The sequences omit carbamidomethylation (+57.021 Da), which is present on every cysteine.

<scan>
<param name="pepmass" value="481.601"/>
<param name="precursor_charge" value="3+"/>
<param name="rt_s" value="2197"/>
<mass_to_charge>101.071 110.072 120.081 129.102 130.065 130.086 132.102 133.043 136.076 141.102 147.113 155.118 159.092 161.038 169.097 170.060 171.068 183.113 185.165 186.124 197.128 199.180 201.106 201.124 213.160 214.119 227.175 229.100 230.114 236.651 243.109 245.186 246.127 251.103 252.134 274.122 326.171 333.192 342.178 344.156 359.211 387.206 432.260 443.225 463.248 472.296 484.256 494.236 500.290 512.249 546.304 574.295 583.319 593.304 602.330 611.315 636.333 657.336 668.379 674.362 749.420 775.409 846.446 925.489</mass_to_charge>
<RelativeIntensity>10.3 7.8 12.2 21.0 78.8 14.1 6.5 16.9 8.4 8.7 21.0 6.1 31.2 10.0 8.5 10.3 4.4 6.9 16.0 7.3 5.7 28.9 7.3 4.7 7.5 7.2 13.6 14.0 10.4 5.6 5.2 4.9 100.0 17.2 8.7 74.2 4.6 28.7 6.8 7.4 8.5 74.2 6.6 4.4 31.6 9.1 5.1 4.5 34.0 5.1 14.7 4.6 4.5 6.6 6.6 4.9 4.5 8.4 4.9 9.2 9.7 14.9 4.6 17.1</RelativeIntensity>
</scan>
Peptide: CIIIPATQNVWK, 0.99
Modifications: only the fixed ones
Formula: C66H107N17O17S
Theoretical neutral mass: 1441.7752 Da
Explained intensity: 70%
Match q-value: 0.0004
Protein: 3-isopropylmalate dehydratase large subunit (leuC, L7VPK0)
Taxon: Thermoclostridium stercorarium
Annotated peaks: 246.127: a2; 274.122: b2; 387.206: b3; 500.290: b4; 463.248: y8-H2O++; 159.092: W immonium; 199.180: II-CO internal; 333.192: y2; 129.102: y1-H2O; 147.113: y1; 925.489: y8-H2O; 133.043: a1; 775.409: y6; 546.304: y4; 130.086: y1-NH3; 227.175: II internal; 230.114: TQ internal; 101.071: Q immonium; 674.362: y5; 472.296: a4; 141.102: PA-CO internal; 169.097: PA internal; 359.211: a3; 657.336: y5-NH3; 344.156: TQN internal; 186.124: NV-CO internal; 214.119: NV internal; 342.178: QNV internal; 432.260: y3; 243.109: QN internal; 512.249: PATQN internal; 668.379: b6; 611.315: PATQNV internal; 846.446: y7; 443.225: TQNV internal

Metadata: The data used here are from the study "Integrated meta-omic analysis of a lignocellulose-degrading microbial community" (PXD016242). Sample conditions: organism: SEM1b microbial consortium (Ruminiclostridium thermocellum, Coprothermobacter proteolyticus, Methanothermobacter thermautotrophicus and others); material: cells from culture; medium: spruce cellulose medium; time: 38 h. Digestion protease: trypsin. How were the spectra acquired? On Q Exactive, using HCD.